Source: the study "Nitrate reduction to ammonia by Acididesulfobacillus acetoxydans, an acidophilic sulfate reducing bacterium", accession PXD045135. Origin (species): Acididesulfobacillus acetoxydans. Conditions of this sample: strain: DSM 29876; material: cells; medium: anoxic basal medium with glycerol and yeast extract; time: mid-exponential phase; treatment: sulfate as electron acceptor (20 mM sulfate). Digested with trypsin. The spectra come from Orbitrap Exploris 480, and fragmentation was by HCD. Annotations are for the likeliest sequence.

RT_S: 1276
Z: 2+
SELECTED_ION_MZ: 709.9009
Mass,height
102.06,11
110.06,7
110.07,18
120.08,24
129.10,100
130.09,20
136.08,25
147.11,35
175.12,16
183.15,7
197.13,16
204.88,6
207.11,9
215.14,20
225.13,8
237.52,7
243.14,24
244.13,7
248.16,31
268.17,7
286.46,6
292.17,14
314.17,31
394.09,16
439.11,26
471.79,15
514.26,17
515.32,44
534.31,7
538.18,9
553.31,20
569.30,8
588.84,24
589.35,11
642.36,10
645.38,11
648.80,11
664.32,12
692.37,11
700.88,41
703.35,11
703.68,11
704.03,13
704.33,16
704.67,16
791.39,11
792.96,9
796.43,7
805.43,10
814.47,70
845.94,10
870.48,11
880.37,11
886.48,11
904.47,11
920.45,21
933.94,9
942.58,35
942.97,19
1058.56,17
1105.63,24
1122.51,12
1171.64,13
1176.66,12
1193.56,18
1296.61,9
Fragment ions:
| m/z | ion |
|---|---|
| 147.11 | y1 |
| 248.16 | y2 |
| 515.32 | y5 |
| 814.47 | y8 |
| 942.58 | y9 |
| 471.79 | y9 2+ |
| 1105.63 | y10 |
| 553.31 | y10 2+ |
| 1176.66 | y11 |
| 588.84 | y11 2+ |
| 645.38 | y12 2+ |
| 243.14 | b2 |
| 314.17 | b3 |
| 791.39 | b7 |
| 904.47 | b8 |
| 1058.56 | b10 |
| 1171.64 | b11 |
| 129.10 | y1-H2O |
| 130.09 | y1-NH3 |
| 225.13 | b2-H2O |
| 886.48 | b8-H2O |
| 102.06 | a1 |
| 215.14 | a2 |
| 700.88 | p-H2O 2+ |
| 268.17 | LPG internal |
| 292.17 | YK internal |
| 136.08 | imm Y |
Proposed sequence: ELAYKGELPGITK
How sure: firm
Other possibilities: none in contention
Modified residues: none; Chemical formula: C65H107N15O20; Calculated monoisotopic mass: 1417.7817 Da; Mass error: +3.9 ppm; Protein: Small ribosomal subunit protein uS14 (rpsZ, A0A8S0WLR8); Organism: Acididesulfobacillus acetoxydans; Stretches of unproven order: G6-E7, P9-G10